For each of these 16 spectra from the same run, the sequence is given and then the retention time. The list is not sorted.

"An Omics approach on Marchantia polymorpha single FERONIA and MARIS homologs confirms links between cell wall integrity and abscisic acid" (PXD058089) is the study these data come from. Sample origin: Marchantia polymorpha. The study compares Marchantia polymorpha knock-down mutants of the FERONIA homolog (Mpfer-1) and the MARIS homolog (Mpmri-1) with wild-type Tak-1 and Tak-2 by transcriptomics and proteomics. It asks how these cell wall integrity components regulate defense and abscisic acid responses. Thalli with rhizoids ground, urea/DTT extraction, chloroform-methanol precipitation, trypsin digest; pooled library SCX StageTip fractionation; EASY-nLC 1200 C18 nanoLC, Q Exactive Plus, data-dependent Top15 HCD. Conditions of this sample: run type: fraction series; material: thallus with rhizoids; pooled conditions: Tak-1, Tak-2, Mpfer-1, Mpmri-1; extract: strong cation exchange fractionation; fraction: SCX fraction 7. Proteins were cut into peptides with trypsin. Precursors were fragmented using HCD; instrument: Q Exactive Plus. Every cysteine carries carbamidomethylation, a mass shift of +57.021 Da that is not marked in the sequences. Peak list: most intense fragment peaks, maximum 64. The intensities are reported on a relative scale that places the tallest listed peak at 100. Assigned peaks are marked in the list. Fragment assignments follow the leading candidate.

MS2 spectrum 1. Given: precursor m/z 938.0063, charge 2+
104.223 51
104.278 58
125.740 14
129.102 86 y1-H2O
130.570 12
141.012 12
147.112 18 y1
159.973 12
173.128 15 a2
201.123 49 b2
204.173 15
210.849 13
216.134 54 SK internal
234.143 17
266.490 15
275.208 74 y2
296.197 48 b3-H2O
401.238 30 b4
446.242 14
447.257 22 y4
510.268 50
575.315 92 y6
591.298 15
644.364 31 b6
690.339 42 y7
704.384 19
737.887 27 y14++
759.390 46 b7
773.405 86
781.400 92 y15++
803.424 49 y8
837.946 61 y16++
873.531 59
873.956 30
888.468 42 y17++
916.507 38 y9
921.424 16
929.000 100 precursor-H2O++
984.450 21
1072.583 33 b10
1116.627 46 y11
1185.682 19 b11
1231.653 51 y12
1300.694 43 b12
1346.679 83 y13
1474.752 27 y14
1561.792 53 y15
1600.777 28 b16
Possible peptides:
1. VTISKDDSIILDGAGDKK (near certain, 99%)
Retention time: 56.6 min

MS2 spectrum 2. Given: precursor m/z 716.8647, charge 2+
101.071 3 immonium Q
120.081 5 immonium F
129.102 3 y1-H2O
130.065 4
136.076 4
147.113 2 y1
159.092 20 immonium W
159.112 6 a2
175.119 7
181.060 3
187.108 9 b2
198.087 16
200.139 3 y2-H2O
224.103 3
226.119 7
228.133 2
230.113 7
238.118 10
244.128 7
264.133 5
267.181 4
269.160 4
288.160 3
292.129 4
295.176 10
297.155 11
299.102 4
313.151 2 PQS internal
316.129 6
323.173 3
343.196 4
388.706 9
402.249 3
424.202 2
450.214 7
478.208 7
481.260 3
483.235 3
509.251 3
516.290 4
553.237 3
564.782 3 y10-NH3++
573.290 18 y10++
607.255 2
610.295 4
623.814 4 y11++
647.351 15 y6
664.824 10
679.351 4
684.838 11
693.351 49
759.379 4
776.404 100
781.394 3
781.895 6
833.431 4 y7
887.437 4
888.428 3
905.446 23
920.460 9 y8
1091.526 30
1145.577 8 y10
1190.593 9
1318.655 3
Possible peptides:
1. SVTPQSWPGQFAK (near certain, 99%)
Retention time: 69.1 min

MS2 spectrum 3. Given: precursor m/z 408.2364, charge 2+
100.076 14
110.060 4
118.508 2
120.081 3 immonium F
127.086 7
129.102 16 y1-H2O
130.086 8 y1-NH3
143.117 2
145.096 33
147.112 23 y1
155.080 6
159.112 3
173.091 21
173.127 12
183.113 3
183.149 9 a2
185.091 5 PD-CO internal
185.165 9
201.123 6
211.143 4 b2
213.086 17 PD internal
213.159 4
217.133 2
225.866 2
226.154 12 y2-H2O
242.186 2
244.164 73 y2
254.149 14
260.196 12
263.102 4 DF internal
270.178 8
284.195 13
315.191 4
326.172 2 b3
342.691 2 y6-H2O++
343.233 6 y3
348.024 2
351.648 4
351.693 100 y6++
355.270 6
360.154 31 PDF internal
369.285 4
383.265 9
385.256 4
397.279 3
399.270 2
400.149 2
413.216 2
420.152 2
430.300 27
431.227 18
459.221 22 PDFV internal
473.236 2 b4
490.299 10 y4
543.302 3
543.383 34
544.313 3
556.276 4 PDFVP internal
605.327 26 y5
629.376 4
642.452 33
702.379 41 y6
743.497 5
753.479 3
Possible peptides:
1. LPDFVPK (near certain, 99%)
Retention time: 64.5 min

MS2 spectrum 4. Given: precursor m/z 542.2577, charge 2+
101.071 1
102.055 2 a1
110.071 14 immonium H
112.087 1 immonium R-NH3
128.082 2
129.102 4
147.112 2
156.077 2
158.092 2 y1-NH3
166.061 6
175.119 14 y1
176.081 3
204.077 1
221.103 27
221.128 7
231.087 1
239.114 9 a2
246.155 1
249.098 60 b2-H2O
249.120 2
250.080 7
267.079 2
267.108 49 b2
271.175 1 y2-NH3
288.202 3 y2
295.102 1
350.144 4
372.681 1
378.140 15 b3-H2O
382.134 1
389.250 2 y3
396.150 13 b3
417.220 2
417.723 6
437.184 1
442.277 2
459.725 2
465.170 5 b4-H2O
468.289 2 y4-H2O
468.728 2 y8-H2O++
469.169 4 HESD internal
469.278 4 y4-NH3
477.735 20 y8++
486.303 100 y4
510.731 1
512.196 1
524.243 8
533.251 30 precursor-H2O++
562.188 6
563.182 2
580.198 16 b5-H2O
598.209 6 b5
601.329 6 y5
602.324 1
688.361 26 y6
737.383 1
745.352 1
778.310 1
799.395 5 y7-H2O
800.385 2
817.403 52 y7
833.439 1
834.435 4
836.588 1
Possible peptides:
1. EHESDPTLR (near certain, 99%)
Retention time: 13.4 min

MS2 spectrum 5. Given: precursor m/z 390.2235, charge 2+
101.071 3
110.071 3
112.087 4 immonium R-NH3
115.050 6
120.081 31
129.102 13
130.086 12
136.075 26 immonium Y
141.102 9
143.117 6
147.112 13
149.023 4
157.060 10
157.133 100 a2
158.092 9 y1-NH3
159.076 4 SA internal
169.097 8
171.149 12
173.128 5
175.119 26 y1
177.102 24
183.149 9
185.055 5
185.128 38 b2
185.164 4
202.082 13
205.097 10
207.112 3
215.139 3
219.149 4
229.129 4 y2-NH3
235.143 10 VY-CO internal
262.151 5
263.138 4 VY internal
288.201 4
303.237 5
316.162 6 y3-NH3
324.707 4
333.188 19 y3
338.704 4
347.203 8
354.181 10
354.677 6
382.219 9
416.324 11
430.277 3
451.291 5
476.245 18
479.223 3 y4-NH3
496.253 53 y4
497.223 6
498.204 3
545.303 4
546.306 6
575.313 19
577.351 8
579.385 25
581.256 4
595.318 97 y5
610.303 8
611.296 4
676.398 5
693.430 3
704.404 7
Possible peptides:
1. AIVYSAR (near certain, 98%)
Retention time: 25.7 min

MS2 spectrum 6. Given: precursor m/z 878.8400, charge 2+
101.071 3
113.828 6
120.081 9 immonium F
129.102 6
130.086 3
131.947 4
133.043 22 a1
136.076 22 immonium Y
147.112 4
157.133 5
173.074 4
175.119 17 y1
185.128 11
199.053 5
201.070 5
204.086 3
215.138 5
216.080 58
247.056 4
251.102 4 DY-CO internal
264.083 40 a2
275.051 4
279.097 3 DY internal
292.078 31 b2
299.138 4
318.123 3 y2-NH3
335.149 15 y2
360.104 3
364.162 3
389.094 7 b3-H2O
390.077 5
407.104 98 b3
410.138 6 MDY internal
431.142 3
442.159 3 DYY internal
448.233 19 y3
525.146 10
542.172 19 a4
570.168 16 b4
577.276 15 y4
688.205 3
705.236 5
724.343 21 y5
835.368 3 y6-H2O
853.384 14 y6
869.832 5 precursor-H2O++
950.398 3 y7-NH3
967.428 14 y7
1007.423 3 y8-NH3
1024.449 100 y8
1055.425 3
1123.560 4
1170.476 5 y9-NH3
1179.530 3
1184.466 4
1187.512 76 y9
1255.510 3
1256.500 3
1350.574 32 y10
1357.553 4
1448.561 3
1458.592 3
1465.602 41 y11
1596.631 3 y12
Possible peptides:
1. CMDYYGNEFELCR (near certain, 99%)
Retention time: 77.5 min

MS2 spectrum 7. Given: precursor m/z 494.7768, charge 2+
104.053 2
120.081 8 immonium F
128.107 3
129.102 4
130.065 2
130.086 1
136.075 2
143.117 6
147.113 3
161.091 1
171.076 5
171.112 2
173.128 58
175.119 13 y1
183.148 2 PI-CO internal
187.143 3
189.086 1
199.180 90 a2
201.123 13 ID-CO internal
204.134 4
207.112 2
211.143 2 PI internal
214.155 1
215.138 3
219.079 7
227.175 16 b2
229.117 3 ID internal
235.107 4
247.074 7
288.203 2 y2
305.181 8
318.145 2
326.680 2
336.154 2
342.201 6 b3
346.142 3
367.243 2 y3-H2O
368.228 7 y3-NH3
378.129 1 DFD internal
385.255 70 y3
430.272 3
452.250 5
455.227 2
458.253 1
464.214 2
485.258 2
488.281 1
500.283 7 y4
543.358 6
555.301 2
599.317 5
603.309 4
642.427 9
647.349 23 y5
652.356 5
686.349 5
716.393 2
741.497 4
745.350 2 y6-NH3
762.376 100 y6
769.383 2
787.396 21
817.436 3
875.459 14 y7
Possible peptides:
1. LIDFDPIR (near certain, 99%)
Retention time: 78.9 min

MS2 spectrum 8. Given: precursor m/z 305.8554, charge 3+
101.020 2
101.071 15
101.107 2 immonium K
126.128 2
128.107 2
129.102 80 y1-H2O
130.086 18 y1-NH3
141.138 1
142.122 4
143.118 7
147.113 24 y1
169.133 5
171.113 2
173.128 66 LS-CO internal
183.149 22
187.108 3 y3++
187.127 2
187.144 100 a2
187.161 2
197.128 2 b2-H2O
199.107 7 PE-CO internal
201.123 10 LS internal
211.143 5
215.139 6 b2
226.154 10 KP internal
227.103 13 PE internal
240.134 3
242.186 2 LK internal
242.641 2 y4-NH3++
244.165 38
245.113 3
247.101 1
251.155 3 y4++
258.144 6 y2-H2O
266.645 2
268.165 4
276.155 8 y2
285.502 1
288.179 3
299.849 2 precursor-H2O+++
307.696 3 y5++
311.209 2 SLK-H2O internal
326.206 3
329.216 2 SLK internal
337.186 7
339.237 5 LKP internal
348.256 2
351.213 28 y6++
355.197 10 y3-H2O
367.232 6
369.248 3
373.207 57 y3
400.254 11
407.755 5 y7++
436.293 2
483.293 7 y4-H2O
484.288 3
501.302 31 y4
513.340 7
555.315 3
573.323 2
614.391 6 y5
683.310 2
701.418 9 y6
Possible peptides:
1. TLSLKPEK (near certain, 99%)
Retention time: 25.1 min

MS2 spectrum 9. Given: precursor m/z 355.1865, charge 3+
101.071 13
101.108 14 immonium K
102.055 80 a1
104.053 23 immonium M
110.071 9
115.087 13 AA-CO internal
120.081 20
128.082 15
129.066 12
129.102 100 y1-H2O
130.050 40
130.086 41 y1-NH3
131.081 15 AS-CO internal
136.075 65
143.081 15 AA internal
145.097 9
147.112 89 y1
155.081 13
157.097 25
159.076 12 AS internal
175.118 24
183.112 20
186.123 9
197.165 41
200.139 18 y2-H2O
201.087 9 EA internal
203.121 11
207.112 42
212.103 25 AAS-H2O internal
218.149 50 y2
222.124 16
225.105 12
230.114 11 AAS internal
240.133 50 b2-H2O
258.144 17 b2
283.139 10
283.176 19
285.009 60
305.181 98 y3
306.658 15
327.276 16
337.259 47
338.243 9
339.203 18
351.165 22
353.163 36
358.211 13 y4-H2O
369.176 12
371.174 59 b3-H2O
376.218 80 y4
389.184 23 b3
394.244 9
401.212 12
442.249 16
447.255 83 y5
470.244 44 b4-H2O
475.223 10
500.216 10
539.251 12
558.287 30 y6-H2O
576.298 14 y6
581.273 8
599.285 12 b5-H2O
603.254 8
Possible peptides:
1. EKMVEAASAK (near certain, 99%)
Retention time: 12.1 min

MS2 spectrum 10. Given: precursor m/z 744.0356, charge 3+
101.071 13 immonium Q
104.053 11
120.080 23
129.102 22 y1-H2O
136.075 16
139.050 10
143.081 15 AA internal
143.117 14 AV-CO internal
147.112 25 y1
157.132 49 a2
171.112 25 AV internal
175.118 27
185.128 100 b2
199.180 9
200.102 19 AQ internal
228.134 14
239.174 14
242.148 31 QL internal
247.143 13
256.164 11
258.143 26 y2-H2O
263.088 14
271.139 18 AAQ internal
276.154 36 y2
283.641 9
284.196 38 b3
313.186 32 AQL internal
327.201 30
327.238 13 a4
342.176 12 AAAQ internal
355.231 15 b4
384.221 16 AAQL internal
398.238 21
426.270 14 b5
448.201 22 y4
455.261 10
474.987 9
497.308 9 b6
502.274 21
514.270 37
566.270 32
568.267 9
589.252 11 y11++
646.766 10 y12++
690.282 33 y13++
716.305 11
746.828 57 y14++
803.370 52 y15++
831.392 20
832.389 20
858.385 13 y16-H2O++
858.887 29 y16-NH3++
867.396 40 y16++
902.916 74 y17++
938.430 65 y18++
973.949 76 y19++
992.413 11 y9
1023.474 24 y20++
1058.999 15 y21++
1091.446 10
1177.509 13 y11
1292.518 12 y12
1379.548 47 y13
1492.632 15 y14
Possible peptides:
1. LAVAAAQLISDNASDRADGDEK (near certain, 99%)
Retention time: 70.8 min

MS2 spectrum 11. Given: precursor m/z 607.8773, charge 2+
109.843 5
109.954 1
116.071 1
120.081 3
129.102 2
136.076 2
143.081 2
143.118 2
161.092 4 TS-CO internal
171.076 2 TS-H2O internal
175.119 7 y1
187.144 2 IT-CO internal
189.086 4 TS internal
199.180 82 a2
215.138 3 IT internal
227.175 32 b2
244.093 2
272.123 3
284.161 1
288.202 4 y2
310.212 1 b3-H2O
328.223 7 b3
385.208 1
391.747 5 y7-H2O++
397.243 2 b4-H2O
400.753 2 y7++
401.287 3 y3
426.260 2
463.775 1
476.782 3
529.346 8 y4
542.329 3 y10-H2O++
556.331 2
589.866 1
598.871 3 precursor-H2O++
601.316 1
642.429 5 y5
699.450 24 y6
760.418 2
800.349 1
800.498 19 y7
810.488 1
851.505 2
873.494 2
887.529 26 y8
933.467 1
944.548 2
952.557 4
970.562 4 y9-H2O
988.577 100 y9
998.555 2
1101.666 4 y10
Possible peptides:
1. LITSTGLQLLR (near certain, 99%)
Retention time: 80.1 min

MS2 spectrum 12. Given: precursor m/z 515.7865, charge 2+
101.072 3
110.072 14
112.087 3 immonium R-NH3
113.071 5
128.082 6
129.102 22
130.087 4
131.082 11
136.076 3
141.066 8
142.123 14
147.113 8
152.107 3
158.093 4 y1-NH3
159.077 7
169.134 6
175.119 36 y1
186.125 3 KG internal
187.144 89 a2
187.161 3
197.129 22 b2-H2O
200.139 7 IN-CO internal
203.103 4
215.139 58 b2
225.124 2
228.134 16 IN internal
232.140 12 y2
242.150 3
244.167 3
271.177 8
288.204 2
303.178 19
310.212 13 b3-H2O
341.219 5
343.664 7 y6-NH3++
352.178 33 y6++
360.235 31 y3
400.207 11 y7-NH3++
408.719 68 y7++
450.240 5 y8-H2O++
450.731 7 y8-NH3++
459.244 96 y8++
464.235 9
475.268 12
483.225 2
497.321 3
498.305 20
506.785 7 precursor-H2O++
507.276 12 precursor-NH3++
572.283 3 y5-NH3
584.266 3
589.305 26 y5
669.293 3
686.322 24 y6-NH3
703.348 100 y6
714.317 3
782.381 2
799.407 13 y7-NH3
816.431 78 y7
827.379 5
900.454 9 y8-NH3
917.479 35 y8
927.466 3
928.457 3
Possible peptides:
1. ITINNDKGR (near certain, 99%)
Retention time: 13.0 min

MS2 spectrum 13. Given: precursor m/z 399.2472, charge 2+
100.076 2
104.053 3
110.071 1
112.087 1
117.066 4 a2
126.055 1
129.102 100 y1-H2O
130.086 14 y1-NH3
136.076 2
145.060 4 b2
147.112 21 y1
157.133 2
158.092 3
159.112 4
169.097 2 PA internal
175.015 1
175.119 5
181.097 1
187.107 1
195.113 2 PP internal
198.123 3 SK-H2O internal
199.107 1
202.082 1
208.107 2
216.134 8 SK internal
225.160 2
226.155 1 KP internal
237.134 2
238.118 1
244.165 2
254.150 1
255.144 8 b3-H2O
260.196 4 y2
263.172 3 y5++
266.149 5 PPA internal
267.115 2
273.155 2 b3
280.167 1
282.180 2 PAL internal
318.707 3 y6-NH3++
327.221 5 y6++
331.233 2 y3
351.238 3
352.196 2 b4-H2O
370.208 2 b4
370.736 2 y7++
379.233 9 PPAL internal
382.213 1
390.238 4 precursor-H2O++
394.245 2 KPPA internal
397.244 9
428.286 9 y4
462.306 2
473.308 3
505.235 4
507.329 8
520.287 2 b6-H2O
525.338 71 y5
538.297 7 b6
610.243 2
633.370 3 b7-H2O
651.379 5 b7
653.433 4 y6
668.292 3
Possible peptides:
1. GSKPPALK (near certain, 99%)
Retention time: 8.9 min

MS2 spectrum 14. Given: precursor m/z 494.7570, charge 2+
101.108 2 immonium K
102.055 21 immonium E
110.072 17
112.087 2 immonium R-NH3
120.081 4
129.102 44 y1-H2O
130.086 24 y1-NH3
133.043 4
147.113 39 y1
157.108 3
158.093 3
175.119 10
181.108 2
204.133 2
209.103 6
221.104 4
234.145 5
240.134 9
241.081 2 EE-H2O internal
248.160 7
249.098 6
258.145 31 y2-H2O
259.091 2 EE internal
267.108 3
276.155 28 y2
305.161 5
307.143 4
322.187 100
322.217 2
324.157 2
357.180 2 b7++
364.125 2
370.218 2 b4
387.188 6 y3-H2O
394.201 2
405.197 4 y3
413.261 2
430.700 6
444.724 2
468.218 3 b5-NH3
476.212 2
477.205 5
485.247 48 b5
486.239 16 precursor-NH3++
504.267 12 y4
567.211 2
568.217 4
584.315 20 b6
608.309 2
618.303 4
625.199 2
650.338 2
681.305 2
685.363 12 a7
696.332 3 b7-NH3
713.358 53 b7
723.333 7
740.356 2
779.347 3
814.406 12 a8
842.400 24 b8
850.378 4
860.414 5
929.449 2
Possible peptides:
1. RAAADVEEK (near certain, 99%)
Retention time: 5.6 min

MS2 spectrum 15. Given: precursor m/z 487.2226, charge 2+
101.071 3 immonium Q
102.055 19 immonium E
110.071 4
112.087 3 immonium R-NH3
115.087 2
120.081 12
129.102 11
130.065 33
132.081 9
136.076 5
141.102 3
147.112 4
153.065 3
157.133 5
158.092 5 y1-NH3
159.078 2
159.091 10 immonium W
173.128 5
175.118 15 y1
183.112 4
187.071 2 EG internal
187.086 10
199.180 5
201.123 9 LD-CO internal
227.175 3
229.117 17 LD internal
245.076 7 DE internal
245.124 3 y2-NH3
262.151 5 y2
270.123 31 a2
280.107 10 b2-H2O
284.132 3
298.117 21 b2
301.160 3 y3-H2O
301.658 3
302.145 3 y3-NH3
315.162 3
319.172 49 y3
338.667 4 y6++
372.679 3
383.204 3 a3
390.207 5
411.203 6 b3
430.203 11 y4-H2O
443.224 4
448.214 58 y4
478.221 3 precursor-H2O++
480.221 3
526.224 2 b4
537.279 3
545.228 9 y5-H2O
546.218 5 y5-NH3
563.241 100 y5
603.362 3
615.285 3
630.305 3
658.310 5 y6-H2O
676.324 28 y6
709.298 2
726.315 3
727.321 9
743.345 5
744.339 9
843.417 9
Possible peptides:
1. [Gln->pyro-Glu]-QWLDEGSR (near certain, 99%)
Retention time: 67.6 min

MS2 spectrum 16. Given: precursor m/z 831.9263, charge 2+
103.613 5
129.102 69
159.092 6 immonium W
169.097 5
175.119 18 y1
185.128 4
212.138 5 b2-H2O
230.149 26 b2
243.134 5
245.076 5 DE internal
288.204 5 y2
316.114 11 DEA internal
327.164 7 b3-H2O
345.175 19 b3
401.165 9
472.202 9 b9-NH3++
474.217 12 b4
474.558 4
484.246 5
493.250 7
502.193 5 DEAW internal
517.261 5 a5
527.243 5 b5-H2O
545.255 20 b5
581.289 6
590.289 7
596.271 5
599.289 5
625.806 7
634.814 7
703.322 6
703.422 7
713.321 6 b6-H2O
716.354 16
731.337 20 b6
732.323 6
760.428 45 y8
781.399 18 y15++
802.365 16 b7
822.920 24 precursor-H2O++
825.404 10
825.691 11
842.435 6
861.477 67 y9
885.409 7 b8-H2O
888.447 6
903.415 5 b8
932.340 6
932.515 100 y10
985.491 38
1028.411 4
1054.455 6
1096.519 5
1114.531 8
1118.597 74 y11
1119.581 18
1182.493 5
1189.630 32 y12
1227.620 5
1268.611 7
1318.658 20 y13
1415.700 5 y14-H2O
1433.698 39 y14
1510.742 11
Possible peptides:
1. TKDEAWATGGSGTLLR (near certain, 99%)
Retention time: 59.0 min